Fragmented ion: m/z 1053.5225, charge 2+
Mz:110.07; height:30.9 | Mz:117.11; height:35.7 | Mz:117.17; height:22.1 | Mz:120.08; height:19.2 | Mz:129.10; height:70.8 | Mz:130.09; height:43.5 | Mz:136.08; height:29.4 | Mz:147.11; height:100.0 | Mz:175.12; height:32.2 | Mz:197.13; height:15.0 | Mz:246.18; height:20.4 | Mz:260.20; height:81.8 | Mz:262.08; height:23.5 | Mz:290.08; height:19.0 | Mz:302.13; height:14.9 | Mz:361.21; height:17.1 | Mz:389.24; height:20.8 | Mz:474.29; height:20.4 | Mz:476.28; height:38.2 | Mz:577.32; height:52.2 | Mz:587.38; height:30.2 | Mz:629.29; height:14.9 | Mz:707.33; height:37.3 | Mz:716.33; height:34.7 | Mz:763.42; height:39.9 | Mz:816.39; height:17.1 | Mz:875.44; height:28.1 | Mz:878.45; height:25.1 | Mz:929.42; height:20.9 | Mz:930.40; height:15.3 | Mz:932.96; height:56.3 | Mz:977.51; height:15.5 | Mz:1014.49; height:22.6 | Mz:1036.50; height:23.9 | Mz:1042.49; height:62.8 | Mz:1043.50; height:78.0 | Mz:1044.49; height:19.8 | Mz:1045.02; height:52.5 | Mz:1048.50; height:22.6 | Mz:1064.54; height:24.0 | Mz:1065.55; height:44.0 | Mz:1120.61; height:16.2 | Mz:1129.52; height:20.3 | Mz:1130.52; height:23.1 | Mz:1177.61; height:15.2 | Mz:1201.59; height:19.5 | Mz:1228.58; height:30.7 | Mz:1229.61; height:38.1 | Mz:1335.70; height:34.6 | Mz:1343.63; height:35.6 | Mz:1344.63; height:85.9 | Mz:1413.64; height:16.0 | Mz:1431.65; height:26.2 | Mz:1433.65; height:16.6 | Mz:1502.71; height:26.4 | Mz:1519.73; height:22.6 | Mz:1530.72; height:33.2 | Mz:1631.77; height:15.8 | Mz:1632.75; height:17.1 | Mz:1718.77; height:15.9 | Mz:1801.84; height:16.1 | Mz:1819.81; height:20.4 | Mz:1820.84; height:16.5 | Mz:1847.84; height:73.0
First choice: LEDRDNWISVDSVTSEIK
Conf.: confident, 99%
Close rivals: none
Modifications: none
Calculated mass: 2105.0277 Da
Error: +1.3 ppm
Share of listed intensity explained: 42%
Protein match: Desmoglein-2 (DSG2, Q14126)
Taxon: Homo sapiens
Precursor neutral mass: 2105.030 Da
Residues the ladder does not order: L1-D5, N6-W7, S12-V13
Explained peaks:
- y1, 147.11
- y2, 260.20
- y3, 389.24
- y4, 476.28
- y5, 577.32
- y7, 763.42
- y8, 878.45
- y9, 977.51
- y10, 1064.54
- y11, 1177.61
- b5, 629.29
- b7, 929.42
- b8, 1042.49
- b9, 1129.52
- b10, 1228.58
- b11, 1343.63
- y1-H2O, 129.10
- y1-NH3, 130.09
- b12-NH3, 1413.64
- b12-NH3++, 707.33
- parent-NH3++, 1045.02
- int SVD, 302.13
- b9 13C, 1130.52

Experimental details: The biological source of the sample is Homo sapiens. Sample details: material: integrin adhesion complexes from keratinocytes; time: 72 h culture; extract: DTBP-crosslinked integrin adhesion complex isolation, in-gel trypsin digestion. The peptides come from proteins digested with trypsin. MS instrument: Q Exactive HF.